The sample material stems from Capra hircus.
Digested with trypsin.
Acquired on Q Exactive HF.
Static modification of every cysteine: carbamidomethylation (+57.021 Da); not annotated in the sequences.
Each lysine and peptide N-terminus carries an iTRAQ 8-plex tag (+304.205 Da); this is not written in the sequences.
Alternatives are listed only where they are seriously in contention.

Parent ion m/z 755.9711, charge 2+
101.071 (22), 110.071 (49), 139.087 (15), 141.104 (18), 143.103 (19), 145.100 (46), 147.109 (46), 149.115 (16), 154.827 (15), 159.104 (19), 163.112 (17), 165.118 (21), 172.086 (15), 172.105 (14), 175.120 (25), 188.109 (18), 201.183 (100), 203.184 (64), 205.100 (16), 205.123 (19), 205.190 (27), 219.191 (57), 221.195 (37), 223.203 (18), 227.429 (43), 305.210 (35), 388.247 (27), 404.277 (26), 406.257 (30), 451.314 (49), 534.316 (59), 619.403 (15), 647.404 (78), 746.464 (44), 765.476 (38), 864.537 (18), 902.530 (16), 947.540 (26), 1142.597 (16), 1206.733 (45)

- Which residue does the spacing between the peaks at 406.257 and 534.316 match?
  The gap equals 128.059 and corresponds to glutamine (Q), which has a residue mass of 128.059.

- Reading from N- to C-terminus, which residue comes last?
  The residue is lysine (K).

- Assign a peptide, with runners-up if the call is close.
  #1 TQLVSNLK	0.98

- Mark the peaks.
  y1	451.314
y4	765.476
y5	864.537
b1	406.257
b2	534.316
b3	647.404
b4	746.464
b6	947.540
a3	619.403
immonium Q	101.071
cleaved tag	305.210